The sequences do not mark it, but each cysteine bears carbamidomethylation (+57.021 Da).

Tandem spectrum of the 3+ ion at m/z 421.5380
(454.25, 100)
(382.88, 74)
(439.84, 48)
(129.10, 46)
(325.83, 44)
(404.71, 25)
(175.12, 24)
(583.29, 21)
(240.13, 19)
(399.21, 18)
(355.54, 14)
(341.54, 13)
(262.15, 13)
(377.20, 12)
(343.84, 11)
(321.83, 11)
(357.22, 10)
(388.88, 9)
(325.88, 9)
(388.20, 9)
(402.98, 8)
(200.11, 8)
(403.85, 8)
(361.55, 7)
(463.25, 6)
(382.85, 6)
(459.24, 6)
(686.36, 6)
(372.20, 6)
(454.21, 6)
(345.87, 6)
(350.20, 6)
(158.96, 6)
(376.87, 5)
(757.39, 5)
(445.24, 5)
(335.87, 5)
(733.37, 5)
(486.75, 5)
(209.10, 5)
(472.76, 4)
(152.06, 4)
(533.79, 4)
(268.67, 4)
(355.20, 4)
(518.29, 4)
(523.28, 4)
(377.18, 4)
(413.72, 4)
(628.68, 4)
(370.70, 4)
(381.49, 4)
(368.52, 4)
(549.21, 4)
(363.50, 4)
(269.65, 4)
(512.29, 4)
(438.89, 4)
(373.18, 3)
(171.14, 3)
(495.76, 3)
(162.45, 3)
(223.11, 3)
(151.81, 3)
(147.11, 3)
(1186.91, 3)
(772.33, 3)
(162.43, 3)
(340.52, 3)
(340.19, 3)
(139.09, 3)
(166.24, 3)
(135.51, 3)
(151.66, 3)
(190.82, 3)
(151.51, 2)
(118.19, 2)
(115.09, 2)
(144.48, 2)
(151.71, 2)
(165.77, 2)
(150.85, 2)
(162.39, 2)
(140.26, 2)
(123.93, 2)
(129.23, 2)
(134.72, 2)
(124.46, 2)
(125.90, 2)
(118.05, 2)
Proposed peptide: EKVS(+79.97)RPSSHR
ID confidence: good, 95%
Runners-up: none close
Molecular formula: C48H84N19O19P | Precursor mass error: -0.5 ppm | Intensity explained: 29% | Measured neutral mass: 1261.592 Da | Order not shown by the fragments: E1-R5, P6-S7, S8-H9
Peak assignments: y1 at 175.12; y3 at 399.21; y3^2 at 200.11; y5 at 583.29; y7-98^2 at 404.71; y8-98^2 at 454.25; y9-98^2 at 518.29; b2-18 at 240.13; b3-17 at 340.19; b9-98^2 at 495.76; precursor-98^3 at 388.88

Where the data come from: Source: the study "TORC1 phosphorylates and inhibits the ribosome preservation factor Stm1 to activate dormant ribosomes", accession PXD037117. Species in the dataset: Saccharomyces cerevisiae and Homo sapiens. Sample conditions: extract: phosphopeptides (Fe(III)-IMAC enrichment). Data acquired on Orbitrap Fusion Lumos.